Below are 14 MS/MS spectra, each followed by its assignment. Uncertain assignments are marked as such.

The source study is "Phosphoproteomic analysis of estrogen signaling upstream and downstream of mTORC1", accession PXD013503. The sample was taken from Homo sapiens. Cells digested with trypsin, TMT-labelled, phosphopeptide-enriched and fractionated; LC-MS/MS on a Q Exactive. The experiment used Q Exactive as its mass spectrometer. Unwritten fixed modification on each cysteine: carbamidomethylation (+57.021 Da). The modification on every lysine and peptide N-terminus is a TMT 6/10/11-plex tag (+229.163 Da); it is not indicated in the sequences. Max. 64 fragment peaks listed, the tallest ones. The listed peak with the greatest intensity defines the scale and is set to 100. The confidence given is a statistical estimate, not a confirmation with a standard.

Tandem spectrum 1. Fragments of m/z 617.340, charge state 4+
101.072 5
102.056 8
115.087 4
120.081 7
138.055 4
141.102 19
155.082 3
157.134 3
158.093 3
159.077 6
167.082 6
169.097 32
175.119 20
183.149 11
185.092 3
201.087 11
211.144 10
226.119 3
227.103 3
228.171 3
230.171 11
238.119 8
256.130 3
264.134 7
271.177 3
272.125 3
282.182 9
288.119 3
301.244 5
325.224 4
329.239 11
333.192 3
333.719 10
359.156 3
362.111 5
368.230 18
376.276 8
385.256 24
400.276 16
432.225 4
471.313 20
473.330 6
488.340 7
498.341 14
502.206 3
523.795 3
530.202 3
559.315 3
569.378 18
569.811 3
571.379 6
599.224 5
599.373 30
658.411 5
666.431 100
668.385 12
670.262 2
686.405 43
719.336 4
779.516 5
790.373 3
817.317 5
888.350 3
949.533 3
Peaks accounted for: no ion series assigned
Sequences that fit: unknown

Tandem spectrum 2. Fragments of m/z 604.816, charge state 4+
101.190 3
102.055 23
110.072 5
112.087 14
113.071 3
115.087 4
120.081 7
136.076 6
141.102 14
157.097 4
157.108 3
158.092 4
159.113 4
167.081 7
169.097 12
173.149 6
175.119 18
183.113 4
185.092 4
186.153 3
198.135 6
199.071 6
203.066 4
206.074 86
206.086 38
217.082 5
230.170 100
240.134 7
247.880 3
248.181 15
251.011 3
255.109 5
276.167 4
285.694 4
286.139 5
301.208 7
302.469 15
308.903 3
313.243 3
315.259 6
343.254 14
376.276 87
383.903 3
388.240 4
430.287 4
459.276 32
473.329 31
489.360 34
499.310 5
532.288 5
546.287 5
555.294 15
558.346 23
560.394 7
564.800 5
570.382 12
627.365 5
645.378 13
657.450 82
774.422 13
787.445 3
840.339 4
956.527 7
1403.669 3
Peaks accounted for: 376.28: y1+, 489.36: y2+, 560.39: y3+, 657.45: y4+, 555.29: y7++, 301.21: b1+, 388.24: b2+, 459.28: b3+, 558.35: b4+, 645.38: b5+, 774.42: b6+, 627.37: b5-H2O+, 956.53: b8-H3PO4+, 102.06: imm. E, 112.09: imm. R-NH3, 230.17: whole tag
Sequences that fit:
1) ASAVSELS(ph)PRERS(ph)PALK (confident, 99%)
Molecular formula: C92[13C]8H174N26[15N]2O36P2

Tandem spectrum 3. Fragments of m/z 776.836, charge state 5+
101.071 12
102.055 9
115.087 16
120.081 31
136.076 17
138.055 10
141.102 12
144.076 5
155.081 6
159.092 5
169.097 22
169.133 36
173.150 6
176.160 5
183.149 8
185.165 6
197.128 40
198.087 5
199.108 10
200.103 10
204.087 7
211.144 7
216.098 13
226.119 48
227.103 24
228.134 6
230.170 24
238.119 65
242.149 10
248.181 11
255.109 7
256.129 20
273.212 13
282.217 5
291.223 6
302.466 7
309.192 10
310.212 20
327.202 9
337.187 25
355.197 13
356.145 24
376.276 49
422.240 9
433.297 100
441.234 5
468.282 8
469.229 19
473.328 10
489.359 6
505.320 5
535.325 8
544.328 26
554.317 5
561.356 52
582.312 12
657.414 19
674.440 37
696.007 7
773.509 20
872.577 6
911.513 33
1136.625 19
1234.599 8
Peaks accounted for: no ion series assigned
Sequences that fit: unidentified

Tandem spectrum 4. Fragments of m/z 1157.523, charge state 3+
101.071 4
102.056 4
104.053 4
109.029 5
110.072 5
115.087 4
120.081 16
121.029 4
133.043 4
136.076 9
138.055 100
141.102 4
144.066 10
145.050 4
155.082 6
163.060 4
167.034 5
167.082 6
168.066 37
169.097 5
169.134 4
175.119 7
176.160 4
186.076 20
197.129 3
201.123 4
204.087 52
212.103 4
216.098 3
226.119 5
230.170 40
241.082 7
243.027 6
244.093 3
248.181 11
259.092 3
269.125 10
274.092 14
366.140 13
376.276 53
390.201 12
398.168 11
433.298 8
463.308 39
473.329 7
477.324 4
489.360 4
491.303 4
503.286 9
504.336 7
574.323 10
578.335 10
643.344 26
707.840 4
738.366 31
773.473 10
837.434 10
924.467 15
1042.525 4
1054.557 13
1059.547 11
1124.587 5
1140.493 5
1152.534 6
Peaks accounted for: no ion series assigned
Sequences that fit: unidentified

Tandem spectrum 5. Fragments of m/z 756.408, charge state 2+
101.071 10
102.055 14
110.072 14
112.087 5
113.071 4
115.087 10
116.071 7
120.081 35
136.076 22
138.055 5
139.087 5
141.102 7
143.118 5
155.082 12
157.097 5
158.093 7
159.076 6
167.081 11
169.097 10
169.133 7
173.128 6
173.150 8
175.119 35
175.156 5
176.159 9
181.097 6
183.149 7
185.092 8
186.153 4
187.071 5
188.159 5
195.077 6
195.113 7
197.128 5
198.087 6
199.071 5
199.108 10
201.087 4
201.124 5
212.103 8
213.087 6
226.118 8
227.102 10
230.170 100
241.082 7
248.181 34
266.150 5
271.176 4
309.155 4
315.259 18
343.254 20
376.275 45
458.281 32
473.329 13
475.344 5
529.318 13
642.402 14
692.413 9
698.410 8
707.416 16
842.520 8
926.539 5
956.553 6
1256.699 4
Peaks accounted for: 175.12: y1+, 343.25: b1+, 458.28: b2+, 529.32: b3+, 642.40: b4+, 842.52: b6+, 158.09: y1-NH3+, 271.18: y2-NH3+, 956.55: y9-H3PO4+, 315.26: a1+, 707.42: precursor-H3PO4++, 101.07: imm. Q, 112.09: imm. R-NH3, 230.17: whole tag
Sequences that fit:
1) IDALLSS(ph)SQIR (tentative, 45%)
2) IDALLSSS(ph)QIR (tentative, 40%)
3) IDALLS(ph)SSQIR (doubtful, 15%)
The peaks do not settle the modification site.

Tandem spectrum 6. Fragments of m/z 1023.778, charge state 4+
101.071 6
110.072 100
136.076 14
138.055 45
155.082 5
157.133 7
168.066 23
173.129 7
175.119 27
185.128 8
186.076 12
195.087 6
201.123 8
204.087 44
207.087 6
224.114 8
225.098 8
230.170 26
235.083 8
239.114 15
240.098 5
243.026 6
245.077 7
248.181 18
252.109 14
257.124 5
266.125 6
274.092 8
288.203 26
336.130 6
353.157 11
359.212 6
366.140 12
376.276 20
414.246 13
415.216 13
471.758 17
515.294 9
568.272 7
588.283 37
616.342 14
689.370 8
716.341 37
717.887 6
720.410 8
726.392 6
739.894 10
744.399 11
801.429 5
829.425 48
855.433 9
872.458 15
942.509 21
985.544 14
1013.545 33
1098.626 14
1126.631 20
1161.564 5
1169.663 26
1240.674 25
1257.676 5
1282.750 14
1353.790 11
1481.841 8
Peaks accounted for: no ion series assigned
Sequences that fit: not identified

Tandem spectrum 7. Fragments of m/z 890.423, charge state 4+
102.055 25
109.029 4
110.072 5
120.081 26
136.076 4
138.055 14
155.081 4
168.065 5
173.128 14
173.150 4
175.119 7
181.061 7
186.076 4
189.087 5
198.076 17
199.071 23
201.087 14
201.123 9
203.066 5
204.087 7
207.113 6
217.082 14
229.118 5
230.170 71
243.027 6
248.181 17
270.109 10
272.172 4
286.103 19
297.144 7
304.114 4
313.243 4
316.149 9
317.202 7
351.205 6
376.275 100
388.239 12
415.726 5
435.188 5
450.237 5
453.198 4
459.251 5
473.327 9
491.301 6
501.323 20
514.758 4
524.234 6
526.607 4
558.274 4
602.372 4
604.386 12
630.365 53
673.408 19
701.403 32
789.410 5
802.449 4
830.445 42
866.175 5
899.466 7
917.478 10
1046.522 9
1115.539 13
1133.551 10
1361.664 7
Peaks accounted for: no ion series assigned
Sequences that fit: unidentified

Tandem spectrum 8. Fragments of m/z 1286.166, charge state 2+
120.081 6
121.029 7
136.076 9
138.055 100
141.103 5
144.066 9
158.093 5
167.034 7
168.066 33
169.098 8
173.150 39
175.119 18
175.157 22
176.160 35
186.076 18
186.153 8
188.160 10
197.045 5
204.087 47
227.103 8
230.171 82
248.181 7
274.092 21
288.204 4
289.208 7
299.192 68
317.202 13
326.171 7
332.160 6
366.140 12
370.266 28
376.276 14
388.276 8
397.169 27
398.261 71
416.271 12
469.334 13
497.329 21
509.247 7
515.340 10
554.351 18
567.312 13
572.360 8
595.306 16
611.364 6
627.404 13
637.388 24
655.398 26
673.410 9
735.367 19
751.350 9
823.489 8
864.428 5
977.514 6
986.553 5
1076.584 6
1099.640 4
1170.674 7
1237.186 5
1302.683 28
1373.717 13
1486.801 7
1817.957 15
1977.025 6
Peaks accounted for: no ion series assigned
Sequences that fit: unidentified

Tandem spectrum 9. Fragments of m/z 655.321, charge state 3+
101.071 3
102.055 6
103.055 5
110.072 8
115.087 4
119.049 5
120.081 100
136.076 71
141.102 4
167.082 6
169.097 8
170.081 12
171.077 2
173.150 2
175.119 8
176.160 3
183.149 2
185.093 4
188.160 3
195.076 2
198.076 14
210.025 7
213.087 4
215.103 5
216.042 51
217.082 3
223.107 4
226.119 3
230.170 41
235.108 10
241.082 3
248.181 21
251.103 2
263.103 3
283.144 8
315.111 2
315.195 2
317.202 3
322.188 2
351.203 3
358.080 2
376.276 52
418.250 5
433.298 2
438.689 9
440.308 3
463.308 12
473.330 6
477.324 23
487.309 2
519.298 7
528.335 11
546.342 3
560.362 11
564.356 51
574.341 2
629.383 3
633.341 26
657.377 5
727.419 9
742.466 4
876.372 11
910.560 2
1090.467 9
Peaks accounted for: 376.28: y1+, 477.32: y2+, 564.36: y3+, 727.42: y4+, 317.20: b1+, 418.25: b2+, 519.30: b3+, 633.34: b4+, 876.37: b5+, 1090.47: b7+, 546.34: y3-H2O+, 215.10: internal VD, 223.11: internal YS-CO, 235.11: internal DF-CO, 251.10: internal YS, 263.10: internal DF, 358.08: internal NY(ph), 120.08: imm. F, 136.08: imm. Y, 216.04: imm. Y(ph), 230.17: whole tag
Sequences that fit:
1) STTNY(ph)VDFYSTK (confident, 99%)
Molecular formula: C80[13C]8H133N16[15N]2O30P

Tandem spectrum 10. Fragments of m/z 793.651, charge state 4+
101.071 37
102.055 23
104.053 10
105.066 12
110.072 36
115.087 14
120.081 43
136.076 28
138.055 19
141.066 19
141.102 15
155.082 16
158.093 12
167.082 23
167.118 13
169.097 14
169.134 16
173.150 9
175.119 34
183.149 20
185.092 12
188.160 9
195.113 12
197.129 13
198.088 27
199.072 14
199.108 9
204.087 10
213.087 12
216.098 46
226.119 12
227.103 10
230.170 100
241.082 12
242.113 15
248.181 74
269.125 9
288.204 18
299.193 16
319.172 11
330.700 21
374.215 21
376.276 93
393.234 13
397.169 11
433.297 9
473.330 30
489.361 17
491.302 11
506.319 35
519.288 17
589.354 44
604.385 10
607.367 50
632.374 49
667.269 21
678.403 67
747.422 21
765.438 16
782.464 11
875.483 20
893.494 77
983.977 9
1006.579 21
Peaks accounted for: no ion series assigned
Sequences that fit: unassigned

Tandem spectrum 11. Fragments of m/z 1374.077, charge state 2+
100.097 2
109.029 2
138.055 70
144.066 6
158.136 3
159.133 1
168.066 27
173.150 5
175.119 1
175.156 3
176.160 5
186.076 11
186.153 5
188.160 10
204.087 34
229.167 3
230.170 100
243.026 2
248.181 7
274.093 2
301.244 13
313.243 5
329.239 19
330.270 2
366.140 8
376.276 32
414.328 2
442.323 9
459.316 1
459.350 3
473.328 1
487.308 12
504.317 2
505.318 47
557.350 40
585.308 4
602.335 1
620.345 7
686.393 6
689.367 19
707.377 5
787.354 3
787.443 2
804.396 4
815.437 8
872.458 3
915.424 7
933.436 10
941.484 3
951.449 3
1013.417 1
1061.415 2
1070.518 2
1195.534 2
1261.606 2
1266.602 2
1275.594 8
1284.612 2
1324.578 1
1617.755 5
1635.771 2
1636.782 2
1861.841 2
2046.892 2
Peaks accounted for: 376.28: y1+, 505.32: y2+, 620.35: y3+, 329.24: b1+, 442.32: b2+, 557.35: b3+, 686.39: b4+, 815.44: b5+, 872.46: b6+, 487.31: y2-H2O+, 602.34: y3-H2O+, 689.37: y4-H3PO4+, 804.40: y5-H3PO4+, 933.44: y6-H3PO4+, 1195.53: y8-H3PO4+, 941.48: b7-H3PO4+, 1070.52: b8-H3PO4+, 1617.76: b12-H3PO4+, 1861.84: b14-H3PO4+, 301.24: a1+, 414.33: a2+, 787.44: a5+, 230.17: whole tag
Sequences that fit:
1) VLDEEGS(ph)EREFDEDS(ph)DEK picked at isotope +1 (confident, 99%)
Molecular formula: C102[13C]8H172N24[15N]2O51P2

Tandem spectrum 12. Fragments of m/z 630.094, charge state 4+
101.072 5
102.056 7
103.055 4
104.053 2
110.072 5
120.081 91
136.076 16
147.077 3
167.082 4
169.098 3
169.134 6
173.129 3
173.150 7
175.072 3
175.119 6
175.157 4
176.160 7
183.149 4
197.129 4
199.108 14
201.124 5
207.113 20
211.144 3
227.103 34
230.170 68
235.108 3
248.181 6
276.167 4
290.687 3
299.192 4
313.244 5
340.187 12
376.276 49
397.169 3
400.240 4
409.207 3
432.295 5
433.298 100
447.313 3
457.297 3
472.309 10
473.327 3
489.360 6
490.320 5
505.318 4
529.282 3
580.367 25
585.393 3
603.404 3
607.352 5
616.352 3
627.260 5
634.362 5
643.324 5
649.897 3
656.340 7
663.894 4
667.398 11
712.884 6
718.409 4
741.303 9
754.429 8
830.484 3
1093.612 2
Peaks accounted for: 376.28: y1+, 433.30: y2+, 580.37: y3+, 290.69: y3++, 667.40: y4+, 754.43: y5+, 1093.61: y8+, 397.17: b1+, 627.26: b3+, 741.30: b4+, 656.34: b7++, 712.88: b8++, 400.24: b2-H3PO4+, 529.28: b3-H3PO4+, 643.32: b4-H3PO4+, 607.35: b7-H3PO4++, 663.89: b8-H3PO4++, 147.08: internal SS-CO, 173.13: internal LS-CO, 175.07: internal SS, 183.15: internal LP-CO, 199.11: internal PE-CO, 201.12: internal LS, 207.11: internal SF-CO, 211.14: internal LP, 227.10: internal PE, 235.11: internal SF, 340.19: internal LPE, 472.31: internal NK, 585.39: internal NKL, 102.06: imm. E, 120.08: imm. F, 230.17: whole tag
Sequences that fit:
1) S(ph)TENVNKLPELSSFGK (fairly confident, 95%)
2) ST(ph)ENVNKLPELSSFGK (doubtful, 5%)
The peaks do not settle the modification site.
Molecular formula: C100[13C]12H185N23[15N]3O36P

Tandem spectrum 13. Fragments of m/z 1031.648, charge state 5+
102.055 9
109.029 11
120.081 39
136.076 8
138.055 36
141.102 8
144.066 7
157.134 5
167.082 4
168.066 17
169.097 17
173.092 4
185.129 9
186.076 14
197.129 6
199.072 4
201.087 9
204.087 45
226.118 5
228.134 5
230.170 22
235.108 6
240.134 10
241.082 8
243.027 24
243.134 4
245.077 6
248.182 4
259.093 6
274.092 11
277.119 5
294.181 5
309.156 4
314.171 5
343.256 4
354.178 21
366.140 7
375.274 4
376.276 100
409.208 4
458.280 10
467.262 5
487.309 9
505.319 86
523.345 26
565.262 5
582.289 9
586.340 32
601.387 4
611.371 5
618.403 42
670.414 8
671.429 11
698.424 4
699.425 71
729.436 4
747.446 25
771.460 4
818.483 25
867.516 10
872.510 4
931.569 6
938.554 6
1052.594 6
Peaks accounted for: no ion series assigned
Sequences that fit: none found

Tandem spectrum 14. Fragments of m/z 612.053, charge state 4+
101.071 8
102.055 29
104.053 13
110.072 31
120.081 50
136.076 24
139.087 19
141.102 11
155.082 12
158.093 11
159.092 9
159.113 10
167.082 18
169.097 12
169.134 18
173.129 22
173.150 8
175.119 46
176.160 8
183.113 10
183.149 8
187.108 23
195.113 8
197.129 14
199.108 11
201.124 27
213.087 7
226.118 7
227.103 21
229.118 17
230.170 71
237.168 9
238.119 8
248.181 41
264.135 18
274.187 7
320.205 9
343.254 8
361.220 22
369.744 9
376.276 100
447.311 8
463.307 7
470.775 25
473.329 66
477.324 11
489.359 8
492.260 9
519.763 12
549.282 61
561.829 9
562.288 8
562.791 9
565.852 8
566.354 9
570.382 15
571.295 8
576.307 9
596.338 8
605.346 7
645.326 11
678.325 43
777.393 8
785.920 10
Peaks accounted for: 175.12: y1+, 274.19: y2+, 361.22: y3+, 492.26: y4+, 549.28: y5+, 678.33: y6+, 777.39: y7+, 519.76: b7++, 576.31: b8++, 158.09: y1-NH3+, 238.12: y4-NH3++, 369.74: b5-H3PO4++, 470.78: b7-H3PO4++, 785.92: b13-H3PO4++, 102.06: imm. E, 104.05: imm. M, 230.17: whole tag
Sequences that fit:
1) VRAS(ph)LSDLSSLDDVEGMSVR (leaning, 80%)
2) VRASLS(ph)DLSSLDDVEGMSVR (doubtful, 20%)
The peaks do not settle the modification site.